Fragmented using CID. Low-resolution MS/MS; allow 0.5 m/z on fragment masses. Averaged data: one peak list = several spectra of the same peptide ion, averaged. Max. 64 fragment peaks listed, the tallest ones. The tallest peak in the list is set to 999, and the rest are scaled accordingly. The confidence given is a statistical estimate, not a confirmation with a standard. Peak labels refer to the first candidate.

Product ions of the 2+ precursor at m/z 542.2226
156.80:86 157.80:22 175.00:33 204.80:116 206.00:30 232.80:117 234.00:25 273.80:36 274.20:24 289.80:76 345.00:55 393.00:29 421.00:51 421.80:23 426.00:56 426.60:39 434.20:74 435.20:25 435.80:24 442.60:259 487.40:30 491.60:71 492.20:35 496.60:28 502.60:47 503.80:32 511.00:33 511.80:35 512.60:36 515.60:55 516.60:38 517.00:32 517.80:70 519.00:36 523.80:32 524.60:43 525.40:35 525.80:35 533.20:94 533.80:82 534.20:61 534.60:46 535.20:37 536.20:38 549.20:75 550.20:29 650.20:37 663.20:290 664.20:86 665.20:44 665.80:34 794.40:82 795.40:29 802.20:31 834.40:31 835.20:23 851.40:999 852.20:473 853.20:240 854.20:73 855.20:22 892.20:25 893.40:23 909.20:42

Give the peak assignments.
ion	m/z
y1 +R	175.00
y2 +V	274.20
y3 +C(cam)	434.20
y4 +D	549.20
y5 +N	663.20
y6 +M	794.40
y7 +G	851.40
b2 +TM	232.80
b4 +GM	421.00
b6 +ND	650.20
b8 +C(cam)V	909.20
b8-NH3	892.20
a2	204.80
parent-H2O²⁺	533.20
y3 iso1	435.20
y4 iso1	550.20
y5 iso1	664.20
y6 iso1	795.40

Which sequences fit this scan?
TMGMNDC(cam)VR
Conf.: 99%

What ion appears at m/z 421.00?
m/z 421.00 is labelled b4, which refers to the first 4 residues (TMGM), charge 1+.